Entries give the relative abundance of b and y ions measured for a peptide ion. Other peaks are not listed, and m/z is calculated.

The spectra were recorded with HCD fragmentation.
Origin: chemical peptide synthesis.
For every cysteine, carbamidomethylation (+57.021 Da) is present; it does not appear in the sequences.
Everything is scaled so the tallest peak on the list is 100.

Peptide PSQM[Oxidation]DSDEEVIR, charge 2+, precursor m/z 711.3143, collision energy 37
175.119	54	y1
185.092	26	b2
288.203	21	y2
313.151	16	b3
387.271	36	y3
460.186	3	b4
516.314	37	y4
575.213	3	b5
645.357	81	y5
760.384	42	y6
777.272	3	b7
847.416	100	y7
962.443	96	y8
1109.478	29	y9
1324.568	12	y11

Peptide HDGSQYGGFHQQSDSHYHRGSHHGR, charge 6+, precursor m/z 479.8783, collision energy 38
175.119	16	y1
185.103	7	y3(2+)
232.140	16	y2
253.093	58	b2
310.115	27	b3
369.199	23	y3
397.147	36	b4
415.203	13	y10(3+)
444.214	34	y11(3+)
472.240	41	y8(2+)
482.556	9	y12(3+)
525.205	32	b5
553.771	100	y9(2+)
593.290	9	y5
622.301	15	y10(2+)
650.312	19	y6
665.817	33	y11(2+)
723.330	13	y12(2+)
766.846	21	y13(2+)
830.875	12	y14(2+)

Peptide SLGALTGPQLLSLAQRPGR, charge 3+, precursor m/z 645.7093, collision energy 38
175.119	11	y1
201.123	40	b2
258.145	56	b3
329.193	39	y3
442.266	2	b5
442.757	4	y8(2+)
485.294	1	y4
499.299	8	y9(2+)
555.841	13	y10(2+)
613.353	2	y5
619.870	5	y11(2+)
668.396	47	y12(2+)
684.390	7	y6
696.907	83	y13(2+)
747.431	100	y14(2+)
797.474	5	y7
803.967	43	b16(2+)
803.973	43	y15(2+)
839.492	13	y16(2+)
868.002	93	y17(2+)
884.506	15	y8
997.590	11	y9
1110.674	5	y10
1238.733	1	y11

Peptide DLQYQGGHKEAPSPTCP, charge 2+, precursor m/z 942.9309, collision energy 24
276.101	12	y2
357.177	25	b3
474.202	30	y4
658.286	26	y6
729.324	10	y7
764.846	10	y14(2+)
805.384	12	b15(2+)
885.399	100	b16(2+)
885.417	100	y16(2+)
899.401	13	b8
1227.575	23	b11

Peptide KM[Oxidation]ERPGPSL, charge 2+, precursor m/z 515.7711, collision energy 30
132.102	6	y1
219.134	1	y2
276.138	11	b2
316.187	14	y3
358.181	2	b6(2+)
373.208	3	y4
405.180	6	b3
406.708	12	b7(2+)
450.224	40	b8(2+)
451.724	9	y8(2+)
470.261	54	y5
561.281	22	b4
626.362	16	y6
715.356	6	b6
755.405	62	y7
812.408	4	b7
902.440	100	y8

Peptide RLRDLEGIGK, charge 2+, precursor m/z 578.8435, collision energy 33
147.113	100	y1
204.134	92	y2
374.240	25	y4
392.227	38	b6(2+)
420.738	33	b7(2+)
505.791	26	b9(2+)
541.320	48	b4
616.366	72	y6

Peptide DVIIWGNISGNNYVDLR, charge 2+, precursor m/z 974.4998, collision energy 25
175.119	17	y1
215.103	25	b2
288.203	18	y2
328.187	90	b3
403.230	24	y3
441.271	58	b4
502.298	9	y4
627.350	24	b5
684.372	7	b6
754.368	51	y13(2+)
798.414	8	b7
810.910	31	y14(2+)
867.452	8	y15(2+)
893.448	6	y7
911.499	33	b8
950.469	32	y8
1037.501	86	y9
1150.585	21	y10
1264.628	20	y11
1321.650	100	y12
1507.729	84	y13

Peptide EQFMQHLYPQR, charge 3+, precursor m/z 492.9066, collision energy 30
175.119	17	y1
200.619	4	y3(2+)
258.108	8	b2
303.178	5	y2
400.230	100	y3
407.222	54	y6(2+)
471.251	14	y7(2+)
536.771	55	y8(2+)
563.294	67	y4
610.306	79	y9(2+)
676.378	52	y5
813.437	33	y6
941.495	10	y7

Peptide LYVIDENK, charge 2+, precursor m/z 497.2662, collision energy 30
147.113	29	y1
261.156	12	y2
277.155	57	b2
359.193	3	y6(2+)
376.223	11	b3
390.198	7	y3
440.724	2	y7(2+)
505.225	23	y4
618.309	47	y5
717.378	100	y6
880.441	22	y7

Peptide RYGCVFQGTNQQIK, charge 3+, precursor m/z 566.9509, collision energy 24
147.113	11	y1
260.197	4	y2
269.116	5	b4(2+)
315.682	1	y5(2+)
318.650	13	b5(2+)
366.206	1	y6(2+)
377.193	1	b3
388.255	2	y3
392.184	14	b6(2+)
394.717	2	y7(2+)
456.213	6	b7(2+)
458.746	8	y8(2+)
484.724	5	b8(2+)
516.314	3	y4
532.280	7	y9(2+)
535.248	1	b9(2+)
537.224	25	b4
630.357	12	y5
636.292	100	b5
656.299	2	b11(2+)
720.328	3	b12(2+)
731.405	11	y6
776.870	4	b13(2+)
783.361	36	b6
788.426	71	y7
911.419	9	b7
916.485	28	y8
1063.553	5	y9

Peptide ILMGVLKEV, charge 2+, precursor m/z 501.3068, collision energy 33
118.086	10	y1
227.175	100	b2
247.129	4	y2
375.224	63	y3
388.223	5	y7(2+)
488.308	27	y4
514.306	7	b5
644.398	47	y6
775.438	70	y7
888.522	23	y8

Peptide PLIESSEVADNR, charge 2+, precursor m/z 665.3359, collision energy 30
175.119	6	y1
211.144	100	b2
289.162	39	y2
324.228	23	b3
404.189	4	y3
453.271	20	b4
475.226	13	y4
540.303	5	b5
560.267	2	y10(2+)
574.294	14	y5
627.335	2	b6
703.337	11	y6
756.377	4	b7
790.369	25	y7
877.401	55	y8
1006.444	73	y9
1041.510	3	b10
1119.528	67	y10
1232.612	17	y11